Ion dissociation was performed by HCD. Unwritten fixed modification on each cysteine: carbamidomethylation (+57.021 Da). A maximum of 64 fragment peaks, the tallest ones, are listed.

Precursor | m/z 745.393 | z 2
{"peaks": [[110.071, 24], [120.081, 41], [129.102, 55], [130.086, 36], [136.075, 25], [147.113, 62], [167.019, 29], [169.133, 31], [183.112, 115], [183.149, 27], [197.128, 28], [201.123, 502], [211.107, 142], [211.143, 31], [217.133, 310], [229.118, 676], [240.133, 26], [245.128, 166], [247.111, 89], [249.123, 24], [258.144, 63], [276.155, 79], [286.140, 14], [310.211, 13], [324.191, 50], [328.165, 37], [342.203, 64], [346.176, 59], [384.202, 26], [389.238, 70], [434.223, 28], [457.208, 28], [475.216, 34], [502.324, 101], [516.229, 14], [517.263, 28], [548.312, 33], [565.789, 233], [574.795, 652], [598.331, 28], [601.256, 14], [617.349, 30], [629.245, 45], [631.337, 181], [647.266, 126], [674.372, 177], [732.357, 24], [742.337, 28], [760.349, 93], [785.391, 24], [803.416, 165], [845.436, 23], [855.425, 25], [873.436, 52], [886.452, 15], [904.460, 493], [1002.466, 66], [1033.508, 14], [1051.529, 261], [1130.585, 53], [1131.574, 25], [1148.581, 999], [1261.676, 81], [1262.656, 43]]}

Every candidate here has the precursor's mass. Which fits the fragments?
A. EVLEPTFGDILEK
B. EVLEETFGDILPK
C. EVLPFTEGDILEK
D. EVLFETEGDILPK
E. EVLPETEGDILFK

C
Ion matches (b and y): 13 for A, 7 for B, 16 for C, 7 for D and 9 for E.

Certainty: very high, 99%
Matched peaks: 147.11 y(1) | 276.16 y(2) | 389.24 y(3) | 502.32 y(4) | 617.35 y(5) | 674.37 y(6) | 803.42 y(7) | 904.46 y(8) | 1051.53 y(9) | 1148.58 y(10) | 574.80 y(10)^2 | 1261.68 y(11) | 631.34 y(11)^2 | 229.12 b(2) | 342.20 b(3) | 873.44 b(8) | 129.10 y(1)-18 | 130.09 y(1)-17 | 258.14 y(2)-18 | 886.45 y(8)-18 | 517.26 y(9)-18^2 | 565.79 y(10)-18^2 | 211.11 b(2)-18 | 324.19 b(3)-18 | 855.43 b(8)-18 | 201.12 a(2) | 845.44 a(8) | 183.15 int. LP-28 | 211.14 int. LP | 217.13 int. PF-28 | 245.13 int. PF | 249.12 int. FT | 286.14 int. GDI | 310.21 int. VLP | 328.17 int. PFT-18 | 346.18 int. PFT | 475.22 int. PFTE | 647.27 int. PFTEGD | 120.08 imm F